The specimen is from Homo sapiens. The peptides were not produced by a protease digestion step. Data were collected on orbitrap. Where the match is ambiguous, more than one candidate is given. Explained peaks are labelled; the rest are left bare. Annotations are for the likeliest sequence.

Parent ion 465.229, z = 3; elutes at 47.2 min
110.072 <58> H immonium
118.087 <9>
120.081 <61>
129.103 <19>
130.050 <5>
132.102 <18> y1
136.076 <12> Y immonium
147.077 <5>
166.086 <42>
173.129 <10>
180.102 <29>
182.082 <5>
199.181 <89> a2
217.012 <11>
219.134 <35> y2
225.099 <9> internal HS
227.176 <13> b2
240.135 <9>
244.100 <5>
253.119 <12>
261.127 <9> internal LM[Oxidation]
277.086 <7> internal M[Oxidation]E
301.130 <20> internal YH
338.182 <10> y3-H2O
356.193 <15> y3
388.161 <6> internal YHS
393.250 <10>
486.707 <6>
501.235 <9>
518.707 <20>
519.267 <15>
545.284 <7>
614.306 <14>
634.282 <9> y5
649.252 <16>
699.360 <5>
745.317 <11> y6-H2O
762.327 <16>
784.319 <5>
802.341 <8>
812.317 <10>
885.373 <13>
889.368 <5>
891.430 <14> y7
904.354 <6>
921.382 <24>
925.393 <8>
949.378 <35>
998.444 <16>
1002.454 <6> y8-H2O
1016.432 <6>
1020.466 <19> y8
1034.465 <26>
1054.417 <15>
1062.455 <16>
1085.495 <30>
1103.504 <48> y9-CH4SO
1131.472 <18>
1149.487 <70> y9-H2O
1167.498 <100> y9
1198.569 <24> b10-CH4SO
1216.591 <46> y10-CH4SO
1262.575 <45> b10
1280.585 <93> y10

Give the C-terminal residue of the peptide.
It is leucine or isoleucine (L/I).

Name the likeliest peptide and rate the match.
LLM[Oxidation]EKEDYHSL
Estimated probability: 0.99
Close rivals: none close

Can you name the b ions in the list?
b2 and b10.